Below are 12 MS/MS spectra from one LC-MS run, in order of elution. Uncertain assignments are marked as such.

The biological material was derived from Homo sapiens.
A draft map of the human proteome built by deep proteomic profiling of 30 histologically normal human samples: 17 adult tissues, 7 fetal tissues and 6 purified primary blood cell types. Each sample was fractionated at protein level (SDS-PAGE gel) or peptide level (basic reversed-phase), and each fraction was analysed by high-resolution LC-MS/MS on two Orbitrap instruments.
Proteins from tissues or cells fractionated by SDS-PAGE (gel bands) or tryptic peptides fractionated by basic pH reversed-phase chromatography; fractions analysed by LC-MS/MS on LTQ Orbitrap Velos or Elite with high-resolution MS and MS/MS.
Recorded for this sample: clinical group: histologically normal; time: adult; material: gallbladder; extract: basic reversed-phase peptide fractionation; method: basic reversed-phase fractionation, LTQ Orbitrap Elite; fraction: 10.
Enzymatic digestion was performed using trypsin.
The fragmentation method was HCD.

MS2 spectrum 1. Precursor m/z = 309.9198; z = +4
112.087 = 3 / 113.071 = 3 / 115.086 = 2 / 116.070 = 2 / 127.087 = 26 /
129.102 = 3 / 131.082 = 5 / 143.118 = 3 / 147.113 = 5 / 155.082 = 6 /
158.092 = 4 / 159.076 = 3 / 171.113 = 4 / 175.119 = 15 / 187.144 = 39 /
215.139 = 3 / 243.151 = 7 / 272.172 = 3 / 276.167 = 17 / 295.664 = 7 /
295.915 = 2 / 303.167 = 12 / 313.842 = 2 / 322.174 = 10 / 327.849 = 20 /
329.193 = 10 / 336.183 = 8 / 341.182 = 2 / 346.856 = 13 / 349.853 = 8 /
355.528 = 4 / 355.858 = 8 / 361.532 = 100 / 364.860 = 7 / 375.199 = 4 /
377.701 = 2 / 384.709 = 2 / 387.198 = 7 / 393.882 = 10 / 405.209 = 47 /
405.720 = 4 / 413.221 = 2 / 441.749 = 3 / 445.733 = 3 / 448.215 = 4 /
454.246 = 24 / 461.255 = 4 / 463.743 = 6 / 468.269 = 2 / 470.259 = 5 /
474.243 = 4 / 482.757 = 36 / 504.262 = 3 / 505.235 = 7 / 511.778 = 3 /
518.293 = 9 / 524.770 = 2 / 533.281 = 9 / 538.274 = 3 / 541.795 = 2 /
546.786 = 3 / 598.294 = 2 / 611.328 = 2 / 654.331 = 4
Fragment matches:
| m/z | ion |
|---|---|
| 175.119 | y1 +R |
| 272.172 | y2 +P |
| 329.193 | y3 +G |
| 243.151 | y4 2+ +R |
| 336.183 | y6 2+ +GE |
| 327.849 | y9 3+ +GPR |
| 541.795 | y10 2+ +T |
| 361.532 | y10 3+ |
| 393.882 | y11 3+ +P |
| 295.664 | y11 4+ |
| 155.082 | b2 +GP |
| 158.092 | y1-NH3 |
| 468.269 | y4-NH3 |
| 654.331 | y6-NH3 |
| 405.720 | y7-NH3 2+ |
| 454.246 | y8-NH3 2+ |
| 482.757 | y9-NH3 2+ |
| 533.281 | y10-NH3 2+ |
| 445.733 | b9-H2O 2+ |
| 474.243 | b10-H2O 2+ |
| 127.087 | a2 |
| 131.082 | int(TG-CO) |
| 159.076 | int(TG) |
| 112.087 | imm(R-NH3) |
| 295.915 | y11 4+ iso1 |
Peptide: GPTGPRGERGPR
Estimated confidence: good
Also possible: n/a
Cleavages seen: 8 of 11
Neutral mass: 1235.650 Da

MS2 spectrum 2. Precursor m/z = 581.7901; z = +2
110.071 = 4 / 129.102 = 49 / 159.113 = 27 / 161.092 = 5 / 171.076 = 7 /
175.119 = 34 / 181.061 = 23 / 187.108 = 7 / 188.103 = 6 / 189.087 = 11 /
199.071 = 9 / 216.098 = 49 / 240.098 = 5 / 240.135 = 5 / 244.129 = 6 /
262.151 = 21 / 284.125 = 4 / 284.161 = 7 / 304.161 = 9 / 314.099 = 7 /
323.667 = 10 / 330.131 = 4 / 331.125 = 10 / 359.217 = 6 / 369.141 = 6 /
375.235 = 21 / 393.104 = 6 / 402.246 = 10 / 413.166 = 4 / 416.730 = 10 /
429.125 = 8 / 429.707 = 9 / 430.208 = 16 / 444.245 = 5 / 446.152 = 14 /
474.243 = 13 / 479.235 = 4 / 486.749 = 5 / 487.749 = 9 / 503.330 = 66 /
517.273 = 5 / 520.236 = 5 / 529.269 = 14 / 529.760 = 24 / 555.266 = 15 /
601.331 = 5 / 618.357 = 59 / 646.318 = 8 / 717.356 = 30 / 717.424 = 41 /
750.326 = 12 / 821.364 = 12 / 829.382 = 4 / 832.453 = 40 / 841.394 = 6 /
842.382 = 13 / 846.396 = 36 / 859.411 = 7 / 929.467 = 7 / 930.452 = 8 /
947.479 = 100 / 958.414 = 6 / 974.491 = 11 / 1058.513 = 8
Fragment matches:
| m/z | ion |
|---|---|
| 175.119 | y1 +R |
| 262.151 | y2 +S |
| 375.235 | y3 +I |
| 503.330 | y4 +K |
| 618.357 | y5 +N[Deamidated] |
| 717.424 | y6 +V |
| 359.217 | y6 2+ |
| 832.453 | y7 +D |
| 416.730 | y7 2+ |
| 947.479 | y8 +D |
| 474.243 | y8 2+ |
| 216.098 | b2 +SQ |
| 331.125 | b3 +D |
| 446.152 | b4 +D |
| 601.331 | y5-NH3 |
| 929.467 | y8-H2O |
| 930.452 | y8-NH3 |
| 1058.513 | y9-NH3 |
| 529.269 | y9-H2O 2+ |
| 529.760 | y9-NH3 2+ |
| 199.071 | b2-NH3 |
| 314.099 | b3-NH3 |
| 429.125 | b4-NH3 |
| 188.103 | a2 |
| 244.129 | int(N[Deamidated]K) |
| 330.131 | int(DDV) |
| 444.245 | int(N[Deamidated]KIS) |
Peptide: SQDDVN[Deamidated]KISR
Estimated confidence: firm
Also possible: n/a
Cleavages seen: 8 of 9
Neutral mass: 1161.566 Da

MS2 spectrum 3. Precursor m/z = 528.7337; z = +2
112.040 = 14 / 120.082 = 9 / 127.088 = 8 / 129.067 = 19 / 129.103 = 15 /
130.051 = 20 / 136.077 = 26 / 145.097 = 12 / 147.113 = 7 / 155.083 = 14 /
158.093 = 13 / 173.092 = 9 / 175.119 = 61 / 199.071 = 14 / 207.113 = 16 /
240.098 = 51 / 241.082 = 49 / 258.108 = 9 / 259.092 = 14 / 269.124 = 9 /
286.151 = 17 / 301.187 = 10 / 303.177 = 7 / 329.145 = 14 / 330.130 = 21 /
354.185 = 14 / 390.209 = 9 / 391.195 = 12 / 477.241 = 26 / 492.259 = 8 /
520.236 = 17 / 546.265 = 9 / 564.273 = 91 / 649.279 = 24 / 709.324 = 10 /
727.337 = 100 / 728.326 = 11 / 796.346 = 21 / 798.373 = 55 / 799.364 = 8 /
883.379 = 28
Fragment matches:
| m/z | ion |
|---|---|
| 175.119 | y1 +R |
| 303.177 | y2 +Q |
| 390.209 | y3 +S |
| 477.241 | y4 +S |
| 564.273 | y5 +S |
| 727.337 | y6 +Y |
| 798.373 | y7 +A |
| 158.093 | y1-NH3 |
| 286.151 | y2-NH3 |
| 546.265 | y5-H2O |
| 709.324 | y6-H2O |
| 136.077 | imm(Y) |
Peptide: [Carbamyl]-SQAYSSSQR
Estimated confidence: good
Also possible: n/a
Cleavages seen: 7 of 8
Neutral mass: 1055.453 Da

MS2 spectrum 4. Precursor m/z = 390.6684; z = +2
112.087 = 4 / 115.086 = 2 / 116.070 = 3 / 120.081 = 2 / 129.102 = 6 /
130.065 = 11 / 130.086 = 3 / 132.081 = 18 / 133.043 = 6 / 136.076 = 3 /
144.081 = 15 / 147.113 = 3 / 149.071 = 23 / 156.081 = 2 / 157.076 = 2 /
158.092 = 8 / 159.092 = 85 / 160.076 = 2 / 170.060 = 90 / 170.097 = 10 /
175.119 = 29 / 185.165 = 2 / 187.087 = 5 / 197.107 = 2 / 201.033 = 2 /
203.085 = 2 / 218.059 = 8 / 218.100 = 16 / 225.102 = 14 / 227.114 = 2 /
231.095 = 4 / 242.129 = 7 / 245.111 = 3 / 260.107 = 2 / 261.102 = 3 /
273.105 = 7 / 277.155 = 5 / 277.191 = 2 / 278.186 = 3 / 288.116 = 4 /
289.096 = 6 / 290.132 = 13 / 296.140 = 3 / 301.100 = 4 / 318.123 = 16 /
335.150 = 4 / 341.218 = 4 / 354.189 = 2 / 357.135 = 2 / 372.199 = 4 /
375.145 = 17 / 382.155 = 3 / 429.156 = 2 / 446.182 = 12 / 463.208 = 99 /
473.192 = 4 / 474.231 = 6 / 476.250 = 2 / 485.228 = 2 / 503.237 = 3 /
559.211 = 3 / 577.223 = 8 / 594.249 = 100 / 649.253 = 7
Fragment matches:
| m/z | ion |
|---|---|
| 175.119 | y1 +R |
| 335.150 | y2 +C[Carbamidomethyl] |
| 463.208 | y4 +AG |
| 594.249 | y5 +M |
| 318.123 | b2 +WM |
| 446.182 | b4 +AG |
| 158.092 | y1-NH3 |
| 375.145 | y3-NH3 |
| 577.223 | y5-NH3 |
| 290.132 | a2 |
| 382.155 | p-NH3 2+ |
| 203.085 | int(MA) |
| 218.059 | int(GC[Carbamidomethyl]) |
| 260.107 | int(MAG) |
| 289.096 | int(AGC[Carbamidomethyl]) |
| 112.087 | imm(R-NH3) |
| 133.043 | imm(C(cam)) |
| 159.092 | imm(W) |
Peptide: WMAGC[Carbamidomethyl]R
Estimated confidence: fair
Also possible: n/a
Neutral mass: 779.322 Da

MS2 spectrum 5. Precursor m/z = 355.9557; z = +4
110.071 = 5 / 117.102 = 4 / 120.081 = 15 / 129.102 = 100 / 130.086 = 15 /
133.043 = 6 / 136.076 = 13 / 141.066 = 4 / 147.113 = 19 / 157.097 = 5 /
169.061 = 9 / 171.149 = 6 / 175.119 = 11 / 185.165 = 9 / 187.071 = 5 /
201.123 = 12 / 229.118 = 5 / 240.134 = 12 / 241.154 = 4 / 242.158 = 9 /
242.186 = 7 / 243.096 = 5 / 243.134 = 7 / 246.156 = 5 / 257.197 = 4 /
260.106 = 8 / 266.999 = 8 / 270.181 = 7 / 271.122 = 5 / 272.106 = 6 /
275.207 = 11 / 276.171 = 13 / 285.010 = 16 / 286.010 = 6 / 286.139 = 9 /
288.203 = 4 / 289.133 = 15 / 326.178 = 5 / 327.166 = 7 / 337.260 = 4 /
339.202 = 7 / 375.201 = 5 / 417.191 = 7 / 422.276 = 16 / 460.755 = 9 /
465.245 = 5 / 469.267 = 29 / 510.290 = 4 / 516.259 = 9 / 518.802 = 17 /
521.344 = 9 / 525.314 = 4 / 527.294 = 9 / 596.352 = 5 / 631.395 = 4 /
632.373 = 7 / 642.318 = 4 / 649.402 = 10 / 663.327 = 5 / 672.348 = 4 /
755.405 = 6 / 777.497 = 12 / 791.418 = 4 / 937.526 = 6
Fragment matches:
| m/z | ion |
|---|---|
| 147.113 | y1 +K |
| 275.207 | y2 +K |
| 422.276 | y3 +F |
| 521.344 | y4 +V |
| 649.402 | y5 +Q |
| 777.497 | y6 +K |
| 937.526 | y7 +C[Carbamidomethyl] |
| 469.267 | y7 2+ |
| 518.802 | y8 2+ +V |
| 229.118 | b2 +VE |
| 286.139 | b3 +G |
| 129.102 | y1-H2O |
| 130.086 | y1-NH3 |
| 257.197 | y2-H2O |
| 632.373 | y5-NH3 |
| 460.755 | y7-NH3 2+ |
| 510.290 | y8-NH3 2+ |
| 201.123 | a2 |
| 375.201 | int(QVF) |
| 417.191 | int(C[Carbamidomethyl]KQ) |
| 516.259 | int(VC[Carbamidomethyl]KQ) |
| 120.081 | imm(F) |
| 133.043 | imm(C(cam)) |
Peptide: VEGVVC[Carbamidomethyl]KQVFKK
Estimated confidence: firm
Also possible: n/a
Cleavages seen: 10 of 11
Neutral mass: 1419.794 Da

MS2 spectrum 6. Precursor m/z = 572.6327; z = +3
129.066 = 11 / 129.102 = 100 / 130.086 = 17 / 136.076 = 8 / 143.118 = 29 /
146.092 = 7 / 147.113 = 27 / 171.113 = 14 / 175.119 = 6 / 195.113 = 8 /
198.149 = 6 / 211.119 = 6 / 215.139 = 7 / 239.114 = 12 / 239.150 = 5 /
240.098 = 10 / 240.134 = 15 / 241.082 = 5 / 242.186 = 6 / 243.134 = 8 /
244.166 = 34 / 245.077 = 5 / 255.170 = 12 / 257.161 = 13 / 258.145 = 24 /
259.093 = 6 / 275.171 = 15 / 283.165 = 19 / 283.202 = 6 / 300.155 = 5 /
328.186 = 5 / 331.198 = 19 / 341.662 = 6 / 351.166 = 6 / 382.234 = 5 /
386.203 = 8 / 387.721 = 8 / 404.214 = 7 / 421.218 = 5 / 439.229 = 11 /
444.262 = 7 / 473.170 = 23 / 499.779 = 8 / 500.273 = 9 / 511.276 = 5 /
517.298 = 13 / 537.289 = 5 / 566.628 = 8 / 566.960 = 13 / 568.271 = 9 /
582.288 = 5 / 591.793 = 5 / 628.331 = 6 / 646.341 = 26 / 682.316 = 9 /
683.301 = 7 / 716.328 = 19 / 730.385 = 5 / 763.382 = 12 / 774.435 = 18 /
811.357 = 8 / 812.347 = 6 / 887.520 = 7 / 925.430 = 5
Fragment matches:
| m/z | ion |
|---|---|
| 147.113 | y1 +K |
| 275.171 | y2 +Q |
| 404.214 | y3 +E |
| 517.298 | y4 +L |
| 646.341 | y5 +E |
| 774.435 | y6 +K |
| 387.721 | y6 2+ |
| 887.520 | y7 +L |
| 444.262 | y7 2+ |
| 730.385 | y12 2+ |
| 129.102 | y1-H2O |
| 130.086 | y1-NH3 |
| 257.161 | y2-H2O |
| 258.145 | y2-NH3 |
| 386.203 | y3-H2O |
| 500.273 | y4-NH3 |
| 628.331 | y5-H2O |
| 499.779 | y8-H2O 2+ |
| 239.114 | b2-H2O |
| 240.098 | b2-NH3 |
| 439.229 | b4-NH3 |
| 568.271 | b5-NH3 |
| 682.316 | b6-H2O |
| 683.301 | b6-NH3 |
| 341.662 | b6-H2O 2+ |
| 811.357 | b7-H2O |
| 812.347 | b7-NH3 |
| 925.430 | b8-NH3 |
| 566.628 | p-H2O 3+ |
| 566.960 | p-NH3 3+ |
| 215.139 | int(EL-CO) |
| 242.186 | int(LK) |
| 243.134 | int(EL) |
| 245.077 | int(EN[Deamidated]) |
Peptide: QQKAEN[Deamidated]ELKELEQK
Estimated confidence: good
Also possible: n/a
Cleavages seen: 8 of 13
Neutral mass: 1714.876 Da

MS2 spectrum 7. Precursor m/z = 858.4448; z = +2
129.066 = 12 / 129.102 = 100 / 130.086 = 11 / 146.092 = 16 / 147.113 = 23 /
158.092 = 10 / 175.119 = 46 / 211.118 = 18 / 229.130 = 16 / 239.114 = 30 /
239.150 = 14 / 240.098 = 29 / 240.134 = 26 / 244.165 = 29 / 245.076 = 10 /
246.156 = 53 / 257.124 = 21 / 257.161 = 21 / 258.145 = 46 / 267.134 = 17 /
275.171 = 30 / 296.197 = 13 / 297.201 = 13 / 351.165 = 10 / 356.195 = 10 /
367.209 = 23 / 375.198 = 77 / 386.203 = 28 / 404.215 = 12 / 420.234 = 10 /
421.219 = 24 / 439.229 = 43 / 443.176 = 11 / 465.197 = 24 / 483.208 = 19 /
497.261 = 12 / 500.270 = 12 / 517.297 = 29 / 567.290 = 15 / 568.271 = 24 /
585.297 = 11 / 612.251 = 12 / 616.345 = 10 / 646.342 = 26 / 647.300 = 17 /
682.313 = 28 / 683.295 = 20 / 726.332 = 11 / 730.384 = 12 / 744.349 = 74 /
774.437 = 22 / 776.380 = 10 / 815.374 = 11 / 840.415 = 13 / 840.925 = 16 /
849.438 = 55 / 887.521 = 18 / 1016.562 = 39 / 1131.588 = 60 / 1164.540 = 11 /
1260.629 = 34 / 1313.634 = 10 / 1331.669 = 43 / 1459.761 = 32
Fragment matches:
| m/z | ion |
|---|---|
| 147.113 | y1 +K |
| 275.171 | y2 +Q |
| 404.215 | y3 +E |
| 517.297 | y4 +L |
| 646.342 | y5 +E |
| 774.437 | y6 +K |
| 887.521 | y7 +L |
| 1016.562 | y8 +E |
| 1131.588 | y9 +N[Deamidated] |
| 1260.629 | y10 +E |
| 1331.669 | y11 +A |
| 1459.761 | y12 +K |
| 730.384 | y12 2+ |
| 257.124 | b2 +QQ |
| 585.297 | b5 +KAE |
| 129.102 | y1-H2O |
| 130.086 | y1-NH3 |
| 257.161 | y2-H2O |
| 258.145 | y2-NH3 |
| 386.203 | y3-H2O |
| 500.270 | y4-NH3 |
| 239.114 | b2-H2O |
| 240.098 | b2-NH3 |
| 367.209 | b3-H2O |
| 439.229 | b4-NH3 |
| 567.290 | b5-H2O |
| 568.271 | b5-NH3 |
| 682.313 | b6-H2O |
| 683.295 | b6-NH3 |
| 776.380 | b13-H2O 2+ |
| 229.130 | a2 |
| 849.438 | p-H2O 2+ |
| 245.076 | int(EN[Deamidated]) |
Peptide: QQKAEN[Deamidated]ELKELEQK
Estimated confidence: firm
Also possible: n/a
Cleavages seen: 12 of 13
Neutral mass: 1714.875 Da

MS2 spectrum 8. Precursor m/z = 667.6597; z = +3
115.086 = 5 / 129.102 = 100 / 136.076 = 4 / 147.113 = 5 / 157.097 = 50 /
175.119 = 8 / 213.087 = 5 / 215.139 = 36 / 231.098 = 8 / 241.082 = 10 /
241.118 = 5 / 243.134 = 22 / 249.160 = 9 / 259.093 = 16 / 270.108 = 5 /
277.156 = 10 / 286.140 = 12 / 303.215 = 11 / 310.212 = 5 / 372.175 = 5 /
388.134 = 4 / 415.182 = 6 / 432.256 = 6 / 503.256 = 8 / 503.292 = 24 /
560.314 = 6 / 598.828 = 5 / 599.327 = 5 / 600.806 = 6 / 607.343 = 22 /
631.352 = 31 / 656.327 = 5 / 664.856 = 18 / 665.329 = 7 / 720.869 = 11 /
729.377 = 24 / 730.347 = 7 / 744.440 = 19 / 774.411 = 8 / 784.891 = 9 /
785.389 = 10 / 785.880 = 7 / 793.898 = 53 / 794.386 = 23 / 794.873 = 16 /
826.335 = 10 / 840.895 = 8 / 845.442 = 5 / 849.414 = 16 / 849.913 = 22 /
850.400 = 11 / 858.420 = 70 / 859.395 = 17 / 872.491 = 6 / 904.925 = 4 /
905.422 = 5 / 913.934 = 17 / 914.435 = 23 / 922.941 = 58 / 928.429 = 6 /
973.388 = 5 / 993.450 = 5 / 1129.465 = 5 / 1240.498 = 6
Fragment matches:
| m/z | ion |
|---|---|
| 147.113 | y1 +K |
| 303.215 | y2 +R |
| 432.256 | y3 +E |
| 503.292 | y4 +A |
| 631.352 | y5 +Q |
| 744.440 | y6 +L |
| 872.491 | y7 +Q |
| 607.343 | y10 2+ +RGQ |
| 664.856 | y11 2+ +D |
| 729.377 | y12 2+ +E |
| 793.898 | y13 2+ +E |
| 858.420 | y14 2+ +E |
| 922.941 | y15 2+ +E |
| 157.097 | b1 +[Carbamyl]-L |
| 286.140 | b2 +E |
| 415.182 | b3 +E |
| 598.828 | y10-NH3 2+ |
| 720.869 | y12-NH3 2+ |
| 784.891 | y13-H2O 2+ |
| 785.389 | y13-NH3 2+ |
| 849.414 | y14-H2O 2+ |
| 849.913 | y14-NH3 2+ |
| 913.934 | y15-H2O 2+ |
| 914.435 | y15-NH3 2+ |
| 1240.498 | b10-NH3 |
| 129.102 | a1 |
| 231.098 | int(EE-CO) |
| 241.082 | int(EE-H2O) |
| 259.093 | int(EE) |
| 388.134 | int(EEE) |
| 599.327 | y10-NH3 2+ iso1 |
Peptide: [Carbamyl]-LEEEEDRGQQLQAERK
Estimated confidence: firm
Also possible: n/a
Cleavages seen: 13 of 15
Neutral mass: 1999.957 Da

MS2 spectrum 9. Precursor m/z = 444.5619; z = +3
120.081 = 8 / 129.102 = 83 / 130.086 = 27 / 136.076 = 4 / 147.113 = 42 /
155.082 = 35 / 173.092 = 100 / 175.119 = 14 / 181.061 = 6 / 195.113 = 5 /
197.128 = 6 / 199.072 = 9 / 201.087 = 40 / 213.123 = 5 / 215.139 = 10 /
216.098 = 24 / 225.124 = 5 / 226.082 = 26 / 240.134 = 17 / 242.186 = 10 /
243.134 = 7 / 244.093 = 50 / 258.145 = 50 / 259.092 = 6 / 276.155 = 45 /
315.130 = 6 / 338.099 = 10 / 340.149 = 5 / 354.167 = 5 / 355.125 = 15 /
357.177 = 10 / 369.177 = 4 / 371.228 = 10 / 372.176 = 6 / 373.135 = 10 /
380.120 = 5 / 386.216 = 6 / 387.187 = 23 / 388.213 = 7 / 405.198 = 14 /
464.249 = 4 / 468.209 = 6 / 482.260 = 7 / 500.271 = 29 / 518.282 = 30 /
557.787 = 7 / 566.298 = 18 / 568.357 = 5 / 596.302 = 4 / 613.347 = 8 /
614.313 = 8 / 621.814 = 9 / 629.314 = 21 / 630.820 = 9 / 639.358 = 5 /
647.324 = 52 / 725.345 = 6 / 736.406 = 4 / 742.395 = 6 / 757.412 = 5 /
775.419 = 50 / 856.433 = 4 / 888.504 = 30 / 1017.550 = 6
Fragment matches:
| m/z | ion |
|---|---|
| 147.113 | y1 +K |
| 276.155 | y2 +Q[Deamidated] |
| 405.198 | y3 +E |
| 518.282 | y4 +L |
| 647.324 | y5 +E |
| 775.419 | y6 +K |
| 388.213 | y6 2+ |
| 888.504 | y7 +L |
| 1017.550 | y8 +E |
| 566.298 | y9 2+ +N |
| 630.820 | y10 2+ +E |
| 201.087 | b2 +AE |
| 315.130 | b3 +N |
| 129.102 | y1-H2O |
| 130.086 | y1-NH3 |
| 258.145 | y2-H2O |
| 387.187 | y3-H2O |
| 500.271 | y4-H2O |
| 629.314 | y5-H2O |
| 757.412 | y6-H2O |
| 557.787 | y9-NH3 2+ |
| 621.814 | y10-H2O 2+ |
| 173.092 | a2 |
| 215.139 | int(EL-CO) |
| 216.098 | int(EN-CO) |
| 225.124 | int(EL-H2O) |
| 226.082 | int(EN-H2O) |
| 242.186 | int(LK) |
| 243.134 | int(EL) |
| 244.093 | int(EN) |
| 259.092 | int(EQ[Deamidated]) |
| 354.167 | int(ELE-H2O) |
| 355.125 | int(ENE-H2O) |
| 357.177 | int(NEL) |
| 371.228 | int(ELK) |
| 372.176 | int(ELE) |
| 373.135 | int(ENE) |
Peptide: AENELKELEQ[Deamidated]K
Estimated confidence: firm
Also possible: n/a
Cleavages seen: 10 of 10
Neutral mass: 1330.664 Da

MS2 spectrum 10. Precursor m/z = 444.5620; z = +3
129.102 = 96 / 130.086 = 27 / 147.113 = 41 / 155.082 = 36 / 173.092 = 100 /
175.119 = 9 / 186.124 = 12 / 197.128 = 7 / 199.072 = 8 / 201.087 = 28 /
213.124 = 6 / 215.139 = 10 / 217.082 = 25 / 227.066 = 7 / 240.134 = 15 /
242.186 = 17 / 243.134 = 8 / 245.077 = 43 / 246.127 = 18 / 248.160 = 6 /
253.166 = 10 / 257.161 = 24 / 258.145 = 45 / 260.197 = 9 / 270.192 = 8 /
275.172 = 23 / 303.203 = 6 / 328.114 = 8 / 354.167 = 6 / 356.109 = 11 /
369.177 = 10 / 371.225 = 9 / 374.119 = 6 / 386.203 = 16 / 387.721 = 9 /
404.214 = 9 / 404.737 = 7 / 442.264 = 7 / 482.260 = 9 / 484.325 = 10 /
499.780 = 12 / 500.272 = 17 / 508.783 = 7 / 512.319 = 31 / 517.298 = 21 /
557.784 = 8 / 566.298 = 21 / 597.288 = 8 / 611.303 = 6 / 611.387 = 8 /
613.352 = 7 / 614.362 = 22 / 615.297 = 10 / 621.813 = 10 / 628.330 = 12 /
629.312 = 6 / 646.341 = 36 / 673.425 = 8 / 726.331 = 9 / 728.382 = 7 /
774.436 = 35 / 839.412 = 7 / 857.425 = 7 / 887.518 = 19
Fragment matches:
| m/z | ion |
|---|---|
| 147.113 | y1 +K |
| 275.172 | y2 +Q |
| 404.214 | y3 +E |
| 517.298 | y4 +L |
| 646.341 | y5 +E |
| 774.436 | y6 +K |
| 387.721 | y6 2+ |
| 887.518 | y7 +L |
| 508.783 | y8 2+ +E |
| 566.298 | y9 2+ +N[Deamidated] |
| 201.087 | b2 +AE |
| 129.102 | y1-H2O |
| 130.086 | y1-NH3 |
| 257.161 | y2-H2O |
| 258.145 | y2-NH3 |
| 386.203 | y3-H2O |
| 500.272 | y4-NH3 |
| 628.330 | y5-H2O |
| 629.312 | y5-NH3 |
| 499.780 | y8-H2O 2+ |
| 557.784 | y9-NH3 2+ |
| 621.813 | y10-H2O 2+ |
| 173.092 | a2 |
| 215.139 | int(EL-CO) |
| 217.082 | int(EN[Deamidated]-CO) |
| 227.066 | int(EN[Deamidated]-H2O) |
| 242.186 | int(LK) |
| 243.134 | int(EL) |
| 245.077 | int(EN[Deamidated]) |
| 356.109 | int(EN[Deamidated]E-H2O) |
| 374.119 | int(EN[Deamidated]E) |
Peptide: AEN[Deamidated]ELKELEQK
Estimated confidence: firm
Also possible: n/a
Cleavages seen: 9 of 10
Neutral mass: 1330.664 Da

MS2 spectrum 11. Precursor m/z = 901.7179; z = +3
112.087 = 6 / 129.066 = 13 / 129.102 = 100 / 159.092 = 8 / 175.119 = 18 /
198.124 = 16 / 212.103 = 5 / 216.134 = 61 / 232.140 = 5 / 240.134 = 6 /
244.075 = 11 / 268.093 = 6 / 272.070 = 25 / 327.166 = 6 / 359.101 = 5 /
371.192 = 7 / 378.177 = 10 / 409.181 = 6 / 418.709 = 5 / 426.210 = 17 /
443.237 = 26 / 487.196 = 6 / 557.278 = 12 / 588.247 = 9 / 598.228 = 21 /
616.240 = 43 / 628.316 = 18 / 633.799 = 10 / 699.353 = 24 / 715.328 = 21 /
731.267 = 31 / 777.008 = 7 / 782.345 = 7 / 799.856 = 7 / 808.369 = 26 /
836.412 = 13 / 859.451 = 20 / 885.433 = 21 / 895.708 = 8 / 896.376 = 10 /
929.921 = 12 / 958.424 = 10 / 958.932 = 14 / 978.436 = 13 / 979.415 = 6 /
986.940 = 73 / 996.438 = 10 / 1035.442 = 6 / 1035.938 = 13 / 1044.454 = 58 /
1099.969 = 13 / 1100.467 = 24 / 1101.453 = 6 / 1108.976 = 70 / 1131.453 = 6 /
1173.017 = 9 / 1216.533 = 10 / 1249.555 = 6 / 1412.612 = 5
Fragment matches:
| m/z | ion |
|---|---|
| 175.119 | y1 +R |
| 232.140 | y2 +G |
| 443.237 | y4 +PN |
| 557.278 | y5 +N |
| 628.316 | y6 +A |
| 699.353 | y7 +A |
| 836.412 | y8 +H |
| 418.709 | y8 2+ |
| 996.438 | y9 +C[Carbamidomethyl] |
| 633.799 | y11 2+ +NR |
| 715.328 | y12 2+ +Y |
| 808.369 | y13 2+ +W |
| 929.921 | y15 2+ +GW |
| 958.424 | y16 2+ +G |
| 986.940 | y17 2+ +G |
| 1044.454 | y18 2+ +D |
| 1108.976 | y19 2+ +E |
| 1173.017 | y20 2+ +K |
| 782.345 | y20 3+ |
| 1216.533 | y21 2+ +S |
| 272.070 | b2 +[Gln->pyro-Glu]-QC[Carbamidomethyl] |
| 359.101 | b3 +S |
| 487.196 | b4 +K |
| 616.240 | b5 +E |
| 731.267 | b6 +D |
| 426.210 | y4-NH3 |
| 979.415 | y9-NH3 |
| 1249.555 | y11-NH3 |
| 1412.612 | y12-NH3 |
| 799.856 | y13-NH3 2+ |
| 978.436 | y17-NH3 2+ |
| 1035.442 | y18-H2O 2+ |
| 1035.938 | y18-NH3 2+ |
| 1099.969 | y19-H2O 2+ |
| 1100.467 | y19-NH3 2+ |
| 598.228 | b5-H2O |
| 244.075 | a2 |
| 588.247 | a5 |
| 895.708 | p-H2O 3+ |
| 198.124 | int(SK-H2O) |
| 212.103 | int(NP) |
| 216.134 | int(SK) |
| 112.087 | imm(R-NH3) |
| 159.092 | imm(W) |
| 958.932 | y16 2+ iso1 |
Peptide: [Gln->pyro-Glu]-QC[Carbamidomethyl]SKEDGGGWWYNRC[Carbamidomethyl]HAANPNGR
Estimated confidence: firm
Also possible: n/a
Cleavages seen: 18 of 22
Neutral mass: 2702.132 Da

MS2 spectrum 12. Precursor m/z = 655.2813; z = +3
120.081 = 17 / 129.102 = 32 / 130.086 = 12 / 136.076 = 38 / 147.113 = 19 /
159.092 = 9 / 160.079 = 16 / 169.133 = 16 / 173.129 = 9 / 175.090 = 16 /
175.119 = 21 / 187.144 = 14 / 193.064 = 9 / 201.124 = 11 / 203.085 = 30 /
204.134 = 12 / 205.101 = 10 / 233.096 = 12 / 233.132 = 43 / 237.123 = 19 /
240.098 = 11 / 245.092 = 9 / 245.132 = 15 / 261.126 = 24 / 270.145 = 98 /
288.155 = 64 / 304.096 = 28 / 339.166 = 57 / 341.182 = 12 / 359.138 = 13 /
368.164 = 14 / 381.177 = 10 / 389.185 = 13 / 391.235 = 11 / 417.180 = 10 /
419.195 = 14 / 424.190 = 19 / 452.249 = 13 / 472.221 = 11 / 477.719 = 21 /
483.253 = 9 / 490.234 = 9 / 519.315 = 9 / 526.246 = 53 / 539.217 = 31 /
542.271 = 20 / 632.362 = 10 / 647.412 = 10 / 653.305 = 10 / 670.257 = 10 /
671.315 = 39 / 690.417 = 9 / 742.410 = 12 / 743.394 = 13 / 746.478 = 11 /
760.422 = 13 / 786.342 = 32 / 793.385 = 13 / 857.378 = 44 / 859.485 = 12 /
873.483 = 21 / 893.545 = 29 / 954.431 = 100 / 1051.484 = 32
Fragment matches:
| m/z | ion |
|---|---|
| 175.119 | y1 +R |
| 542.271 | y4 +YFG |
| 671.315 | y5 +E |
| 786.342 | y6 +D |
| 857.378 | y7 +A |
| 954.431 | y8 +P |
| 477.719 | y8 2+ |
| 1051.484 | y9 +P |
| 526.246 | y9 2+ |
| 261.126 | b2 +M[Oxidation]L |
| 424.190 | b3 +Y |
| 539.217 | b4 +D |
| 670.257 | b5 +M |
| 653.305 | y5-H2O |
| 233.132 | a2 |
| 381.177 | int(PPAD) |
| 120.081 | imm(F) |
| 136.076 | imm(Y) |
Peptide: M[Oxidation]LYDMENPPADEYFGR
Estimated confidence: firm
Also possible: n/a
Cleavages seen: 11 of 15
Neutral mass: 1962.822 Da